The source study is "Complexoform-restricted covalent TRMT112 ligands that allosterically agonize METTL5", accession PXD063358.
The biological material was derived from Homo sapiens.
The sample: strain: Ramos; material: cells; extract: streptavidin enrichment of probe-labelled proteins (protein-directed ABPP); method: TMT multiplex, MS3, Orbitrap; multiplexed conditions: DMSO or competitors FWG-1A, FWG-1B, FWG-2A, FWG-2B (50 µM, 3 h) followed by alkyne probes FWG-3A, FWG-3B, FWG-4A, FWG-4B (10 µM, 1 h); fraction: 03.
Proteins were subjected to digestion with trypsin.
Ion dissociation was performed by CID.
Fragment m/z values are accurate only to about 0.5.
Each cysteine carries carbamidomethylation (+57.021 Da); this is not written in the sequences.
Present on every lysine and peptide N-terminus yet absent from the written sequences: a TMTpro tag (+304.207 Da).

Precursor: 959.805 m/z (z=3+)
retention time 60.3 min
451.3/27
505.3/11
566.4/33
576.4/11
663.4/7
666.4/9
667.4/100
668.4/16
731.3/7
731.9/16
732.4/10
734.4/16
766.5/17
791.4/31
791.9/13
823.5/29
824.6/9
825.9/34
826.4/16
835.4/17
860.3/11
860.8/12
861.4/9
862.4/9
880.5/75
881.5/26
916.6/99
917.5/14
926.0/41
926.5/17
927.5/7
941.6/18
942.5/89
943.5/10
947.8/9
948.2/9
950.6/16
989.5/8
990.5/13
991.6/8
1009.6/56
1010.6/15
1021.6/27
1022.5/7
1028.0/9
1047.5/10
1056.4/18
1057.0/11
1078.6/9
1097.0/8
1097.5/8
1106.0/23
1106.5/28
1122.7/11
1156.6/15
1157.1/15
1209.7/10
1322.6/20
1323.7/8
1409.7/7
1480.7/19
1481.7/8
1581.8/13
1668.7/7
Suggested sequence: AEASATDAGDESATSSIEGGVTDK
Match probability: 99%
Close rivals: -
Modifications: only the fixed ones | Monoisotopic mass: 2876.4020 Da | Bond coverage: 20 of 23 | Source protein: Peroxynitrite isomerase THAP4 (THAP4, Q8WY91) | Observed mass: 2876.393 Da | Order not shown by the fragments: A1-A3, D10-E11
Ions assigned: 451.3 = y1; 505.3 = b2 or y7²⁺; 566.4 = y2; 576.4 = b3; 663.4 = b4; 667.4 = y3; 668.4 = y3 13C; 731.9 = b13-H2O²⁺; 734.4 = b5; 766.5 = y4; 791.4 = b14²⁺; 823.5 = y5; 824.6 = y5 13C; 825.9 = b15-H2O²⁺; 835.4 = b6; 862.4 = y6-H2O; 880.5 = y6; 881.5 = y6 13C; 926.0 = b17-H2O²⁺; 950.6 = b7; 990.5 = b18-H2O²⁺; 1009.6 = y7; 1010.6 = y7 13C; 1021.6 = b8; 1028.0 = b19²⁺; 1047.5 = b20-H2O²⁺; 1056.4 = b20²⁺; 1078.6 = b9; 1097.0 = b21-H2O²⁺; 1106.5 = b21²⁺; 1122.7 = y8; 1156.6 = b22²⁺; 1209.7 = y9; 1322.6 = b11; 1323.7 = b11 13C; 1409.7 = b12; 1480.7 = b13; 1481.7 = b13 13C; 1581.8 = b14; 1668.7 = b15